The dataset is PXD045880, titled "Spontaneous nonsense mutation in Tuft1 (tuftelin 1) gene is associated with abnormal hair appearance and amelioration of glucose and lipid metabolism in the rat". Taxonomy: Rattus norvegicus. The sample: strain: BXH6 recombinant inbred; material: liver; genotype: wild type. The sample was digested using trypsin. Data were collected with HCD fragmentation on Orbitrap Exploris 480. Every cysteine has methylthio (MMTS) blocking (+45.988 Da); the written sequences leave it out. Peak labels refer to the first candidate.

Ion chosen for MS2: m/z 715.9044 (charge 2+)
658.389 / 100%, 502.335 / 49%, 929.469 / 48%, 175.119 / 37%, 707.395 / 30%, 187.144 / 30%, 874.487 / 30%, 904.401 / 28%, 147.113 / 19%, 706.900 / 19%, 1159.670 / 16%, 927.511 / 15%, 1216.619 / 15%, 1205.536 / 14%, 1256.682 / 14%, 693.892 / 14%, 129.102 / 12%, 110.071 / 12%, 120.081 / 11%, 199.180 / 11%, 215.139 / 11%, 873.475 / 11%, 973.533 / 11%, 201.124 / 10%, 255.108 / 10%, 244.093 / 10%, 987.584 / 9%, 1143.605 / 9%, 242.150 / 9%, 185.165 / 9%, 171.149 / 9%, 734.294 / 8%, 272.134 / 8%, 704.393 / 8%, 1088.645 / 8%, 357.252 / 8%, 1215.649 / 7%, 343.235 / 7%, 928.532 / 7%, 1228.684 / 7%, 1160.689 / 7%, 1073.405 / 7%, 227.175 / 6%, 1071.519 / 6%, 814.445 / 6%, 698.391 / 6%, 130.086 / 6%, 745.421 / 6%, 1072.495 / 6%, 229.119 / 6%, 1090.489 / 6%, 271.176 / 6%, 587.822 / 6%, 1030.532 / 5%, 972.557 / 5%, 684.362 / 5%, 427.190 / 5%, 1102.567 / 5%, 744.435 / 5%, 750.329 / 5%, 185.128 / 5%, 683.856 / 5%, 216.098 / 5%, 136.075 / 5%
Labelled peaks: 658.389: y12²⁺ | 502.335: y4 | 929.469: b9 | 175.119: y1 | 707.395: prec-NH3²⁺ | 187.144: int TL-CO | 874.487: y8 | 706.900: prec-H2O²⁺ | 1159.670: y11 | 1256.682: b12 | 199.180: int LI-CO | 215.139: int TL | 201.124: int IS | 255.108: b2-NH3 | 987.584: y9 | 1143.605: b11 | 272.134: b2 | 704.393: y6 | 1088.645: y10 | 1228.684: a12 | 227.175: int LI | 814.445: b8 | 271.176: y2-NH3 | 1030.532: b10 | 427.190: b4-NH3
Assignment: DRATLGISDTLIR (99%)
Modifications: none
Precursor mass error: +3.7 ppm
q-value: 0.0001
Precursor neutral mass: 1429.794 Da
Order not fixed by the main ion series: G6-I7